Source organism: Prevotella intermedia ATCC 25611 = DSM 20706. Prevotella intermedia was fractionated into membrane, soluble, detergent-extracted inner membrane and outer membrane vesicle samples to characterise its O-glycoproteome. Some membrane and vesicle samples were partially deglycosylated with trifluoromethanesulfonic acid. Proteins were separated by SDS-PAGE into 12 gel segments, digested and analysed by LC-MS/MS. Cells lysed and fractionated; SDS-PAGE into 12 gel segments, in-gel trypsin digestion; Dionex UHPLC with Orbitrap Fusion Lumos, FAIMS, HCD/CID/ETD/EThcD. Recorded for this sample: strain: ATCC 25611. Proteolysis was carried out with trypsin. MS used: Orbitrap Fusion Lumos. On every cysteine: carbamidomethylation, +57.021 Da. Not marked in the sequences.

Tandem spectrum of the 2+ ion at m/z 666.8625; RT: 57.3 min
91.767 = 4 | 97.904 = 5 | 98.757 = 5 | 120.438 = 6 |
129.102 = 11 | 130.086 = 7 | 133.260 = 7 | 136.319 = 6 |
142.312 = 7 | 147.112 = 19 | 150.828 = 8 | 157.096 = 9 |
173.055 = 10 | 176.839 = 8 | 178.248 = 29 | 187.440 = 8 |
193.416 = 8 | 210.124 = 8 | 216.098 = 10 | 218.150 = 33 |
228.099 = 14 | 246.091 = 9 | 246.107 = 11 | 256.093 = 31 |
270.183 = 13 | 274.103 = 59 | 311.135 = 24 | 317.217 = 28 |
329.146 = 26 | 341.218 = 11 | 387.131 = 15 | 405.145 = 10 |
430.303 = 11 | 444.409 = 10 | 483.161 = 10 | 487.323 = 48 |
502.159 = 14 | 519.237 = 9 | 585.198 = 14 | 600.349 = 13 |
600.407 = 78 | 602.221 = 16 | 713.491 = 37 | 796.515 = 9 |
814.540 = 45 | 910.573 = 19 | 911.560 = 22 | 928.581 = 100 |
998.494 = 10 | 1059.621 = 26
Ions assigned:
y1 +K: 147.112
y2 +A: 218.150
y3 +V: 317.217
y4 +L: 430.303
y5 +G: 487.323
y6 +L: 600.407
y7 +I: 713.491
y8 +T: 814.540
y9 +N: 928.581
y10 +M: 1059.621
b2 +N(+0.98)G: 173.055
b3 +T: 274.103
b4 +M: 405.145
y1-H2O: 129.102
y1-NH3: 130.086
y9-H2O: 910.573
y9-NH3: 911.560
y12-H2O^2: 600.349
b3-H2O: 256.093
b4-H2O: 387.131
b5-NH3: 502.159
b6-H2O: 602.221
b10-H2O: 998.494
a3: 246.107
NT internal: 216.098
MN internal: 246.091
GLV internal: 270.183
GLVA internal: 341.218
Possible identities:
* N(+0.98)GTMNTILGLVAK, probability 0.99
Modified residues: deamidation on N1; Chemical formula: C57H101N15O19S; Theoretical neutral mass: 1331.7119 Da; Backbone bonds with an ion: 11 of 12; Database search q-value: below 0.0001; From protein: Cell division protein FtsA (ftsA, A0A2M8TW97); Organism: Prevotella intermedia; Observed mass: 1331.710 Da; Order taken from the database: N1-G2